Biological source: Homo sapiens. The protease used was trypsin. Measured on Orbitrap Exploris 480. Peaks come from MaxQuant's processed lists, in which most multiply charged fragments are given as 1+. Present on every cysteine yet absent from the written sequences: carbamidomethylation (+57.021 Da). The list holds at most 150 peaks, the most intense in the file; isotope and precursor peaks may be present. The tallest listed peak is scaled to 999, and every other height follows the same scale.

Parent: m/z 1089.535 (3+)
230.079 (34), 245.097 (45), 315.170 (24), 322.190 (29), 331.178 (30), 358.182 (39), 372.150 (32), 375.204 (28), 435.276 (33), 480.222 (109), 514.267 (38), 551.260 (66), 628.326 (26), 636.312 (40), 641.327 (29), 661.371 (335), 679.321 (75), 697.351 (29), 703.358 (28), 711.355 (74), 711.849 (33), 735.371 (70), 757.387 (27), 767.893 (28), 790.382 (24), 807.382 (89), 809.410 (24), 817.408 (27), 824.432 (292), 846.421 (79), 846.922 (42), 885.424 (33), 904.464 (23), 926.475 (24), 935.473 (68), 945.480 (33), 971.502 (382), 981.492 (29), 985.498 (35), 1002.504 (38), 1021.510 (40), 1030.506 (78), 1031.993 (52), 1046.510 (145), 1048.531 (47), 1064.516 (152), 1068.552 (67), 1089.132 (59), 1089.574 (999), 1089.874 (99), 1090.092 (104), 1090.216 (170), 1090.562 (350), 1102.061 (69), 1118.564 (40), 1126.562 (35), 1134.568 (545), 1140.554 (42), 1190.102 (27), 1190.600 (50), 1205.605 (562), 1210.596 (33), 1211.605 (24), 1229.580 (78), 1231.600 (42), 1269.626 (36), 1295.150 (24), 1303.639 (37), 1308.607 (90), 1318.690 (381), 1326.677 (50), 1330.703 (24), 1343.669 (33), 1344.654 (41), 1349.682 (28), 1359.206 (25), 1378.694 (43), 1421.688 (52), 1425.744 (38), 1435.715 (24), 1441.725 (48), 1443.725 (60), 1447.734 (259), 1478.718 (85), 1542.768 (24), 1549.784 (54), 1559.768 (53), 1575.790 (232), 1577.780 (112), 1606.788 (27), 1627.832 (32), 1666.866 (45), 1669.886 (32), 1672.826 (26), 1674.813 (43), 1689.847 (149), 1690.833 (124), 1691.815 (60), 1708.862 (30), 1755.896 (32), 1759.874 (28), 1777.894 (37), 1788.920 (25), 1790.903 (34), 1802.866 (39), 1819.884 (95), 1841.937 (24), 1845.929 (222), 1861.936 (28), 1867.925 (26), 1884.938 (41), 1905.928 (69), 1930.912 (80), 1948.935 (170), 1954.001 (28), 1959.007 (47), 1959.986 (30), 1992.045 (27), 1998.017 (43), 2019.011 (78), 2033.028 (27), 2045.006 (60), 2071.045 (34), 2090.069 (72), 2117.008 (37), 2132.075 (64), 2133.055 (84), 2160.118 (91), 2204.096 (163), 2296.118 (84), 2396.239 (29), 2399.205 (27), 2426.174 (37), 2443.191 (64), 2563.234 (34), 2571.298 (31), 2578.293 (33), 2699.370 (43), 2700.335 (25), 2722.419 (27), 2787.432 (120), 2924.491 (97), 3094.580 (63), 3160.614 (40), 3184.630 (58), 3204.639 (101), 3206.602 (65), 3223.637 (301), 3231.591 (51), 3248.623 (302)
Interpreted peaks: 322.190: y2 +FR | 435.276: y3 +L | 661.371: y5 +PE | 824.432: y6 +Y | 971.502: y7 +F | 1134.568: y8 +Y | 1205.605: y9 +A | 1318.690: y10 +L | 1447.734: y11 +E | 1575.790: y12 +Q | 1689.847: y13 +N | 1788.920: y14 +V | 1845.929: y15 +G | 1959.007: y16 +I | 2090.069: y17 +M | 1102.061: y18++ +P(+15.99) | 2787.432: y23 | 2924.491: y24 +H | 3094.580: y26 +GI | 230.079: b2 +(+43.01)-EG | 480.222: b4 +IH | 551.260: b5 +A | 679.321: b6 +Q | 807.382: b7 +Q | 935.473: b8 +K | 1064.516: b9 +E | 1308.607: b11 +P(+15.99)M | 1421.688: b12 +I | 711.355: b12++ | 1478.718: b13 +G | 1577.780: b14 +V | 1691.815: b15 +N | 846.421: b15++ | 1819.884: b16 +Q | 1948.935: b17 +E | 2296.118: b20 +LAY | 2443.191: b21 +F | 1303.639: b22++ +Y | 1672.826: y13-NH3 | 2571.298: y21-NH3 | 2699.370: y22-NH3 | 1349.682: y22-H2O++ | 1046.510: b9-H2O | 1559.768: b14-H2O | 1674.813: b15-NH3 | 1802.866: b16-NH3 | 1930.912: b17-H2O | 2045.006: b18-NH3 | 2426.174: b21-NH3 | 315.170: a3 | 1549.784: a14 | 245.097: internal P(+15.99)M | 358.182: internal P(+15.99)MI | 514.267: internal QQKE | 846.922: b15++ isotope
Candidate: (+43.01)-EGIHAQQKEP(+15.99)MIGVNQELAYFYPELFR
Match confidence: 0.45
Runners-up: (+43.01)-EGIHAQQKEPM(+15.99)IGVNQELAYFYPELFR (confidence 0.20)
Precursor neutral mass: 3265.583 Da